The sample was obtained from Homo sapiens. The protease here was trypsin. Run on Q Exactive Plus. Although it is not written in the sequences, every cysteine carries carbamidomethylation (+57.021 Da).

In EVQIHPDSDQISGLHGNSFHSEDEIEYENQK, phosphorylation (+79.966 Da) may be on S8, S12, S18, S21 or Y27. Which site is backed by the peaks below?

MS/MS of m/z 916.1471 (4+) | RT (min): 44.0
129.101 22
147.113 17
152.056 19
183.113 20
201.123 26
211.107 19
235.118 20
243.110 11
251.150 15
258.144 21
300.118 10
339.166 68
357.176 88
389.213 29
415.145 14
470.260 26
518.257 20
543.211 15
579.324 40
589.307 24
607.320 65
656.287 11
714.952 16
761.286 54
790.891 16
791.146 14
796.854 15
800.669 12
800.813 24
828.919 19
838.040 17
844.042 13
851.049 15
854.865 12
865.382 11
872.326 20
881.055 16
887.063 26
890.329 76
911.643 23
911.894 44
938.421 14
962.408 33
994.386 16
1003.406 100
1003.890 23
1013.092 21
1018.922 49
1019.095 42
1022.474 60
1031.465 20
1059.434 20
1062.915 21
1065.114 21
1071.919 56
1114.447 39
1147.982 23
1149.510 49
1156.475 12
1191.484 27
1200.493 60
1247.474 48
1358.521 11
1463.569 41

With the modification at Y27, the peptide reads EVQIHPDSDQISGLHGNSFHSEDEIEY[Phospho]ENQK. The ion evidence from y5 at 761.286, y6 at 890.329 and y9 at 1247.474 matches a modified Y27 and not a modification on S21. The ions y5 at 761.286, y6 at 890.329 and y9 at 1247.474 fit Y27 and not S18. The fragment evidence, y6 at 890.329, y7 at 1003.406 and y17²⁺ at 1071.919, agrees with Y27 but not with S12.

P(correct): 0.99
Assigned peaks: y1-H2O (129.10) | y1 (147.11) | a2 (201.12) | b2-H2O (211.11) | int(HP) (235.12) | int(NQ) (243.11) | int(IH) (251.15) | y2-NH3 (258.14) | int(PDS) (300.12) | b3-H2O (339.17) | b3 (357.18) | y3 (389.21) | int(PDSD) (415.15) | b4 (470.26) | y4 (518.26) | a5 (579.32) | b5-H2O (589.31) | b5 (607.32) | int(PDSDQI) (656.29) | y17³⁺ (714.95) | y5 (761.29) | y20³⁺ (800.67) | y12²⁺ (800.81) | b15²⁺ (828.92) | b23³⁺ (844.04) | y6-H2O (872.33) | y22³⁺ (881.06) | b24³⁺ (887.06) | y6 (890.33) | precursor-H2O⁴⁺ (911.64) | precursor-NH3⁴⁺ (911.89) | y16-H2O²⁺ (994.39) | y7 (1003.41) | y26³⁺ (1019.10) | b19-H2O²⁺ (1022.47) | b19²⁺ (1031.47) | y17-H2O²⁺ (1062.92) | y17²⁺ (1071.92) | y8-H2O (1114.45) | y19-H2O²⁺ (1147.98) | b10 (1149.51) | y20-H2O²⁺ (1191.48) | y20²⁺ (1200.49) | y9 (1247.47) | y10-H2O (1358.52) | y11 (1463.57)